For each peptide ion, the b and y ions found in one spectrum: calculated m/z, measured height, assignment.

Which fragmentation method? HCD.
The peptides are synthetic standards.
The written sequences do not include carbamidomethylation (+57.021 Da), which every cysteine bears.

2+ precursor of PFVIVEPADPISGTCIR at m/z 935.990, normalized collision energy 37
175.119 [77][y1] 245.128 [632][b2] 344.197 [545][b3] 457.281 [125][b4] 549.281 [8][y4]
556.349 [16][b5] 606.303 [18][y5] 685.392 [11][b6] 693.335 [43][y6] 806.419 [8][y7]
903.472 [999][y8] 1018.499 [13][y9] 1089.536 [11][y10] 1186.589 [329][y11] 1315.631 [90][y12]
1414.699 [96][y13] 1527.784 [48][y14] 1626.852 [13][y15]

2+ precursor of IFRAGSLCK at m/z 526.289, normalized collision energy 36
147.113 [520][y1] 261.160 [48][b2] 307.143 [689][y2] 316.679 [27][b6++] 396.213 [14][y7++]
417.261 [151][b3] 420.228 [46][y3] 469.747 [121][y8++] 488.298 [38][b4] 507.260 [12][y4]
545.319 [74][b5] 564.281 [49][y5] 632.352 [748][b6] 635.318 [106][y6] 745.436 [999][b7]
791.419 [116][y7] 905.466 [270][b8] 938.488 [199][y8]

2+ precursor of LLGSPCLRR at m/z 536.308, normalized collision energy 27
175.119 [999][y1] 227.175 [305][b2] 284.197 [79][b3] 351.197 [199][y5++] 371.229 [80][b4]
394.713 [38][y6++] 423.224 [347][y7++] 479.766 [166][y8++] 701.388 [210][y5] 845.441 [280][y7]
897.497 [231][b8]

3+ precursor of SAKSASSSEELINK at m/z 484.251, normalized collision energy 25
131.081 [100][y2++] 147.113 [131][y1] 159.076 [116][b2] 244.166 [27][y4++] 261.156 [503][y2]
266.640 [59][b6++] 287.171 [13][b3] 308.687 [15][y5++] 310.156 [27][b7++] 353.672 [30][b8++]
373.208 [32][y6++] 374.240 [474][y3] 416.724 [141][y7++] 418.193 [78][b9++] 445.241 [143][b5]
460.240 [84][y8++] 482.715 [133][b10++] 487.324 [599][y4] 532.273 [267][b6] 539.257 [61][b11++]
595.799 [13][b12++] 616.366 [999][y5] 619.305 [317][b7] 646.838 [105][y12++] 682.357 [14][y13++]
706.337 [198][b8] 745.409 [565][y6] 832.441 [242][y7] 835.379 [166][b9] 919.473 [68][y8]
964.422 [212][b10] 1077.506 [89][b11]

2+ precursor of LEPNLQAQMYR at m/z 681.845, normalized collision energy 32
175.119 [160][y1] 243.134 [204][b2] 338.182 [97][y2] 455.234 [28][y7++] 469.223 [136][y3]
560.782 [999][y9++] 597.281 [212][y4] 668.318 [630][y5] 796.377 [657][y6] 909.461 [613][y7]
1023.504 [460][y8] 1120.557 [830][y9]

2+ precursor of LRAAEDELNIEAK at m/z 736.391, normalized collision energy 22
147.113 [366][y1] 218.150 [999][y2] 270.192 [104][b2] 347.193 [248][y3] 460.277 [141][y4]
506.757 [162][b9++] 541.309 [115][b5] 563.299 [169][b10++] 627.820 [192][b11++] 656.336 [452][b6]
785.379 [204][b7] 816.446 [456][y7] 898.463 [150][b8] 931.473 [110][y8] 1012.506 [244][b9]
1125.590 [302][b10] 1202.590 [105][y11] 1254.632 [870][b11] 1325.670 [349][b12]

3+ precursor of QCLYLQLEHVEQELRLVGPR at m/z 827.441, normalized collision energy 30
175.119 [160][y1] 289.096 [234][b2] 402.181 [182][b3] 405.769 [177][y7++] 534.320 [78][y9++]
565.244 [99][b4] 598.841 [114][y10++] 648.375 [125][y11++] 678.328 [94][b5] 716.905 [414][y12++]
771.375 [561][b12++] 781.426 [404][y13++] 837.968 [656][y14++] 901.997 [999][y15++] 958.539 [967][y16++]
1027.030 [237][b16++] 1040.071 [805][y17++] 1096.613 [758][y18++] 1176.628 [112][y19++]

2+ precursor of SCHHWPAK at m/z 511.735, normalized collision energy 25
147.113 [999][y1] 218.150 [104][y2] 315.203 [733][y3] 385.129 [116][b3] 388.204 [759][y6++]
438.682 [118][b7++] 468.219 [177][y7++] 501.282 [493][y4] 522.188 [488][b4] 638.341 [314][y5]
708.267 [750][b5] 775.400 [626][y6] 876.357 [303][b7]

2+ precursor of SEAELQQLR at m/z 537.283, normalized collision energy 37
175.119 [305][y1] 217.082 [845][b2] 288.119 [162][b3] 288.203 [135][y2] 329.206 [25][y5++]
416.262 [213][y3] 417.162 [58][b4] 544.320 [466][y4] 657.404 [691][y5] 786.447 [493][y6]
857.484 [999][y7]

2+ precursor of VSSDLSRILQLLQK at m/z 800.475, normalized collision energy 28
147.113 [399][y1] 187.108 [64][b2] 275.171 [739][y2] 388.255 [536][y3] 501.340 [377][y4]
550.309 [478][b10++] 606.395 [491][y10++] 606.851 [575][b11++] 629.398 [204][y5] 663.393 [185][b12++]
663.909 [99][y11++] 707.425 [80][y12++] 727.422 [178][b13++] 742.482 [89][y6] 745.384 [107][b7]
750.941 [166][y13++] 855.566 [98][y7] 858.468 [162][b8] 971.552 [373][b9] 1099.611 [530][b10]
1212.695 [590][b11] 1325.779 [999][b12] 1326.810 [631][y11] 1453.837 [467][b13]

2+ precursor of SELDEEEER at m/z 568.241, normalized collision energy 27
175.119 [125][y1] 217.082 [989][b2] 330.166 [100][b3] 433.204 [98][y3] 460.204 [249][y7++]
562.247 [179][y4] 691.289 [287][y5] 806.316 [736][y6] 919.400 [999][y7]